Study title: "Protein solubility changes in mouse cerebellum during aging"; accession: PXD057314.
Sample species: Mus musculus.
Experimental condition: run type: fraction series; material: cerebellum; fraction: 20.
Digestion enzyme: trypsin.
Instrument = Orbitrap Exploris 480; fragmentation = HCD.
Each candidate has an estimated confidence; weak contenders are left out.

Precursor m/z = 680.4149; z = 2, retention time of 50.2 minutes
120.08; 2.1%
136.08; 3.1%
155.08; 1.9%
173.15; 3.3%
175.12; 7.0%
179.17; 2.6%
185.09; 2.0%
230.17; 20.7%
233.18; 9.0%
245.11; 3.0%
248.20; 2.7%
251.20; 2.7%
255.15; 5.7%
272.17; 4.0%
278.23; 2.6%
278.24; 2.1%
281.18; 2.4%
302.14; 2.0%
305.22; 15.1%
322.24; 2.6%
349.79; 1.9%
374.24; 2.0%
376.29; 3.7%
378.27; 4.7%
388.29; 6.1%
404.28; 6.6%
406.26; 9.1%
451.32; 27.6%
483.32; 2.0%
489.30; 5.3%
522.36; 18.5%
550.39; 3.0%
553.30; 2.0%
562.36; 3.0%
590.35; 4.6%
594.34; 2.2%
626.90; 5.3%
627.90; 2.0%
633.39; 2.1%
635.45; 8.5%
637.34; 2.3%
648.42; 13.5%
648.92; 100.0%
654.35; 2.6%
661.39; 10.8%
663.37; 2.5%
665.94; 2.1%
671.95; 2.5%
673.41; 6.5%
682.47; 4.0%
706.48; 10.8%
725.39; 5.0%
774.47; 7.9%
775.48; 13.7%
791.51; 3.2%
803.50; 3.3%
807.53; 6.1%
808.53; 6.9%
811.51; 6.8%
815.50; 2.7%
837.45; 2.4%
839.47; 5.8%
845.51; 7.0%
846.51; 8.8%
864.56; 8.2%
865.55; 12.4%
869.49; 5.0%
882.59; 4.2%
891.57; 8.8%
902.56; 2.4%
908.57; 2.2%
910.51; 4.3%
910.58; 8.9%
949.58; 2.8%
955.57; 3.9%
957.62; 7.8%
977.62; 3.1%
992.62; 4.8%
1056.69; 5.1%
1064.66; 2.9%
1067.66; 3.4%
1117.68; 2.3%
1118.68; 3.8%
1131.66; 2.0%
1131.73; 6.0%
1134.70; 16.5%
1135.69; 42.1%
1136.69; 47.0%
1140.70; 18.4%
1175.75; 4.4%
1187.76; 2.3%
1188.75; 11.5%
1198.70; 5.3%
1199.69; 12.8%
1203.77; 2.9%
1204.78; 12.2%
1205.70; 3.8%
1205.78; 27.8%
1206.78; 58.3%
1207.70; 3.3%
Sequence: [TMTpro]-TM[Oxidation]TALAK[TMTpro]
Estimated probability: 0.90
Molecular formula: C47[13C]14H108N10[15N]4O17S | Monoisotopic mass: 1358.8089 Da | Share of listed intensity explained: 19% | Backbone bonds with an ion: 6 of 6 | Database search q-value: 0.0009 | Source protein: cAMP-dependent protein kinase type I-beta regulatory subunit (Prkar1b, P12849) | Position in protein: 124-130 | Protein's organism: Mus musculus | Precursor neutral mass: 1358.815 Da
Fragment matches: 305.22 (intact tag) | 378.27 (a1) | 406.26 (b1) | 451.32 (y1) | 489.30 (b2-CH4SO) | 522.36 (y2) | 553.30 (b2) | 590.35 (b3-CH4SO) | 635.45 (y3) | 648.42 (p-CH4SO^2+) | 654.35 (b3) | 661.39 (b4-CH4SO) | 706.48 (y4) | 725.39 (b4) | 774.47 (b5-CH4SO) | 807.53 (y5) | 845.51 (b6-CH4SO)